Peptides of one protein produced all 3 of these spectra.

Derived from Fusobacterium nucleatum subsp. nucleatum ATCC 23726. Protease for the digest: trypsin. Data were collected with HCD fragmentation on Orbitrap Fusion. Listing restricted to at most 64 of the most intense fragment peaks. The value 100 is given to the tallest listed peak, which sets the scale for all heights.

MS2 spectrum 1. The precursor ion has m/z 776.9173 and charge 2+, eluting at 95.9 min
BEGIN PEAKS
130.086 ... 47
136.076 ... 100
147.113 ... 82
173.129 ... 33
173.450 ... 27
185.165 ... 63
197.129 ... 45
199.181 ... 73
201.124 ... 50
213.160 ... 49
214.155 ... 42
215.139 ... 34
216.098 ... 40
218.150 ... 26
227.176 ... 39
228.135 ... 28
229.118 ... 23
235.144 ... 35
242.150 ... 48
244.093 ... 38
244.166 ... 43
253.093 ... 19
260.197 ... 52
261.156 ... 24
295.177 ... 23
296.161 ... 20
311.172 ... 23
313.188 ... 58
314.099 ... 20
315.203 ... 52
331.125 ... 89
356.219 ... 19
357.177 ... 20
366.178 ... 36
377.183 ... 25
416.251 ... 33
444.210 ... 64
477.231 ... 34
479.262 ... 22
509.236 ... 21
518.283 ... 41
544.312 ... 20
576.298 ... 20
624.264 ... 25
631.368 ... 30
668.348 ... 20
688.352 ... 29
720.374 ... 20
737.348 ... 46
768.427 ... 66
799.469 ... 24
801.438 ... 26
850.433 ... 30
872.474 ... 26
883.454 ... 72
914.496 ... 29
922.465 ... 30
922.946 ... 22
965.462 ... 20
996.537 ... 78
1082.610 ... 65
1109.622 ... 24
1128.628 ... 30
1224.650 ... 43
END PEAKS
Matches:
#1 ISQDIIDHIEELK (confidence 0.99)
Explained peaks: 130.086 [y1-NH3] | 147.113 [y1] | 173.129 [a2] | 201.124 [b2] | 260.197 [y2] | 311.172 [b3-H2O] | 331.125 [SQD internal] | 357.177 [QDI internal] | 366.178 [IDH internal] | 444.210 [b4] | 479.262 [IIDH internal] | 509.236 [HIEE internal] | 518.283 [y4] | 631.368 [y5] | 668.348 [y11-NH3++] | 720.374 [y12++] | 768.427 [y6] | 883.454 [y7] | 922.465 [b8] | 996.537 [y8] | 1109.622 [y9] | 1224.650 [y10]

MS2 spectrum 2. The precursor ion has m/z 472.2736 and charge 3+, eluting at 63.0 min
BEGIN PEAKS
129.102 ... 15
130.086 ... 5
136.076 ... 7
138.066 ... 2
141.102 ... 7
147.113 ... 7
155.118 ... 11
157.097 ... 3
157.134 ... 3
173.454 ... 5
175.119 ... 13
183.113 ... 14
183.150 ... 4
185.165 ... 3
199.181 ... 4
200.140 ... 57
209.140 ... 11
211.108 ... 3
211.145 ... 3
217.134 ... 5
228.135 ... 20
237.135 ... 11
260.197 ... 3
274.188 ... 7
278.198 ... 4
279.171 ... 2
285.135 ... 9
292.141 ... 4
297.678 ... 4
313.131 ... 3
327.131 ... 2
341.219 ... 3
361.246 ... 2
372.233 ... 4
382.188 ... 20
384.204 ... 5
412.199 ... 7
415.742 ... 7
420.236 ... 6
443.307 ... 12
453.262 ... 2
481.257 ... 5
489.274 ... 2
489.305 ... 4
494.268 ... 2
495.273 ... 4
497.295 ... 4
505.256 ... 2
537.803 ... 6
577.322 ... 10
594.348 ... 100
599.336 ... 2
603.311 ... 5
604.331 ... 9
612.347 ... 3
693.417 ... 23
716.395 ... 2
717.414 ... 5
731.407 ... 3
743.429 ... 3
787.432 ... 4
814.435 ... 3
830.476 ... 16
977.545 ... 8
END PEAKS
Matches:
#1 NILPFHVPGHKR (confidence 0.99)
Explained peaks: 175.119 [y1] | 183.150 [LP-CO internal] | 200.140 [a2] | 209.140 [HV-CO internal] | 211.108 [b2-NH3] | 211.145 [LP internal] | 228.135 [b2] | 237.135 [HV internal] | 285.135 [FH internal] | 292.141 [PGH internal] | 297.678 [y5++] | 341.219 [b3] | 382.188 [PFH internal] | 384.204 [FHV internal] | 415.742 [y7++] | 420.236 [PGHK internal] | 481.257 [PFHV internal] | 489.274 [y8++] | 495.273 [LPFH internal] | 497.295 [y4] | 537.803 [y9++] | 577.322 [y5-NH3] | 594.348 [y5] | 693.417 [y6] | 830.476 [y7] | 977.545 [y8]

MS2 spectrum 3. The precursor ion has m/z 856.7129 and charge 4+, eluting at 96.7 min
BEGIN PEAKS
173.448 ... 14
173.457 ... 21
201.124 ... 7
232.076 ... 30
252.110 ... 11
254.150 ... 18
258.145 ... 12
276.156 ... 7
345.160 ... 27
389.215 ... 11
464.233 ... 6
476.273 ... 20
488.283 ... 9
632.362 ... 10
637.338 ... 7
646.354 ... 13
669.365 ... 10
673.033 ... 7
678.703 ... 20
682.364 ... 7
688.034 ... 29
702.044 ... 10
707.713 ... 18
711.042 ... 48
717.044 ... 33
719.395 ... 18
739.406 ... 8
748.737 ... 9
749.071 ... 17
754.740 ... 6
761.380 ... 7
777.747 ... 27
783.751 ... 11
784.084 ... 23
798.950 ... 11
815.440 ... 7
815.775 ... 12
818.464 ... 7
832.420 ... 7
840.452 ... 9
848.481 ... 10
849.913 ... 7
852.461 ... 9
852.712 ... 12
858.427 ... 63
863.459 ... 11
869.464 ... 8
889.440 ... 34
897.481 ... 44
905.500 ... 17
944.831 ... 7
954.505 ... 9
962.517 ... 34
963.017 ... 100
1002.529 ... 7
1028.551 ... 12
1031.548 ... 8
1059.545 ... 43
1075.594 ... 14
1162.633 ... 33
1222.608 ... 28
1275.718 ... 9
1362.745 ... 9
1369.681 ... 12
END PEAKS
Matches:
#1 RVNEAVIDGYRPILVGGDHSISLGSVSGVSLEK (confidence 0.99)
Explained peaks: 201.124 [SI internal] | 258.145 [y2-H2O] | 276.156 [y2] | 476.273 [y4] | 632.362 [y6] | 637.338 [b11++] | 669.365 [b6] | 688.034 [b19+++] | 717.044 [b20+++] | 719.395 [y7] | 754.740 [b21+++] | 783.751 [b22+++] | 784.084 [b22+++ iso1] | 798.950 [b14++] | 818.464 [y8] | 840.452 [b24+++] | 848.481 [b15++] | 852.461 [prec-NH3++++] | 852.712 [prec-NH3++++ iso1] | 869.464 [b25+++] | 897.481 [b8] | 905.500 [y9] | 954.505 [b9] | 962.517 [y10] | 963.017 [b18++] | 1031.548 [b19++] | 1075.594 [y11] | 1162.633 [y12] | 1275.718 [y13] | 1362.745 [y14]
Likely interfering peptide: AC(cam)LFYGLGADGTVGANK (2+, m/z 857.42): 232.076 [b2] | 345.160 [b3] | 389.215 [y4] | 488.283 [y5] | 646.354 [y7] | 761.380 [y8] | 832.420 [y9] | 889.440 [y10] | 1002.529 [y11] | 1059.545 [y12] | 1222.608 [y13] | 1369.681 [y14]

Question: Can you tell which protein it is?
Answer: arginase (cad, D5RE99).

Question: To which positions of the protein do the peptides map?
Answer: NILPFHVPGHKR (23-34), ISQDIIDHIEELK (455-467), RVNEAVIDGYRPILVGGDHSISLGSVSGVSLEK (569-601).

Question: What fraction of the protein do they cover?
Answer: Sequence coverage: 58/783 residues, 7%.